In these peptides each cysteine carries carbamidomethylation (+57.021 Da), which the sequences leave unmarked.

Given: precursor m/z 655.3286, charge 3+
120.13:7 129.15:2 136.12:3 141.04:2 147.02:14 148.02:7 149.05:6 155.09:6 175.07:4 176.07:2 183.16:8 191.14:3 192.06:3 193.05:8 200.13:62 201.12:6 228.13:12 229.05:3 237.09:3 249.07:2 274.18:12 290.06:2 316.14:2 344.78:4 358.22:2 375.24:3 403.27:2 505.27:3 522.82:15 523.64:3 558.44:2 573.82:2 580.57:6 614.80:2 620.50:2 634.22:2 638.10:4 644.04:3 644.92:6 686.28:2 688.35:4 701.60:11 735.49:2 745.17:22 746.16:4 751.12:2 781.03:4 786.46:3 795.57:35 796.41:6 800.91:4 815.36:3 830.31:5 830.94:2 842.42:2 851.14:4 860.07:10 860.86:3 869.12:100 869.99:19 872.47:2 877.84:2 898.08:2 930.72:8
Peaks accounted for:
m/z 175.07: y1 +R
m/z 274.18: y2 +V
m/z 688.35: y5 +REE
m/z 522.82: y8(2+) +LQD
m/z 580.57: y9(2+) +D
m/z 644.92: y10(2+) +E
m/z 701.60: y11(2+) +I
m/z 745.17: y12(2+) +S
m/z 795.57: y13(2+) +T
m/z 869.12: y14(2+) +F
m/z 228.13: b2 +NI
m/z 375.24: b3 +F
m/z 860.07: y14-H2O(2+)
m/z 200.13: a2
m/z 120.13: immonium F
Proposed peptide: NIFTSIEDLQDREEVR (0.99)
Modified residues: none
Formula: C83H134N24O31
Mass error: -0.4 ppm
Explained intensity: 62%
Cleavages seen: 10 of 15
Source protein: LPS-assembly protein LptD (lptD, A0ABU5LL31)
Protein positions: 648-663
Precursor neutral mass: 1962.964 Da

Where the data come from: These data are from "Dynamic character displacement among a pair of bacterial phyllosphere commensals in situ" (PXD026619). The study covers Rhizobium sp. Leaf68 and Sphingomonas sp. Leaf257. The digestion used trypsin. Instrument and fragmentation method: Orbitrap Fusion, HCD. Fragments were measured at unit resolution, so match them within 0.5 m/z.